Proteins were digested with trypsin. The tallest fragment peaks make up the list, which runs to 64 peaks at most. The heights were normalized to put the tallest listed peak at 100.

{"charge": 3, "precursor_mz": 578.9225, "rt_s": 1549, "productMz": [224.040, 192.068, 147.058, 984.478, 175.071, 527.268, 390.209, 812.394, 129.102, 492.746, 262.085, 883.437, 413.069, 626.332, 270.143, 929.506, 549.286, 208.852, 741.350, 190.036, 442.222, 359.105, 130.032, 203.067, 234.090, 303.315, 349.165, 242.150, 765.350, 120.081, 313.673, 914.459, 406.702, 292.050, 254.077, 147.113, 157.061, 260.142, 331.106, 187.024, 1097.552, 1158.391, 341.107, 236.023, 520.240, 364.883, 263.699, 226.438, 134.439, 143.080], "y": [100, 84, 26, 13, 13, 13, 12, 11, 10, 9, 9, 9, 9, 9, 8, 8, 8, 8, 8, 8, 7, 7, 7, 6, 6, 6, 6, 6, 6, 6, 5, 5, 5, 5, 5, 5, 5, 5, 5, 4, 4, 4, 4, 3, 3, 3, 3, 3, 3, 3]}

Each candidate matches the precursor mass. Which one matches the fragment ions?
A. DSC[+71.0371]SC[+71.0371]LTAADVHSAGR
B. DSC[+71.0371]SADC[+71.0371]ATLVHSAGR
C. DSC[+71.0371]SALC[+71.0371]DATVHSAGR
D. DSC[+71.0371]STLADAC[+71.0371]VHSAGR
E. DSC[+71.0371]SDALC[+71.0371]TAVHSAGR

Pick A, DSC[+71.0371]SC[+71.0371]LTAADVHSAGR. Per candidate, the matched b and y ions number 14 for A, 5 for B, 5 for C, 5 for D and 5 for E.

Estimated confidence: firm, 99%
Fragment annotation: a2 (175.071); b2 (203.067); y6++ (313.673); b3-H2O (359.105); y4 (390.209); y8++ (406.702); y9++ (442.222); y10++ (492.746); y5 (527.268); y11++ (549.286); y6 (626.332); y7 (741.350); y8 (812.394); y9 (883.437); y10 (984.478); y11 (1097.552)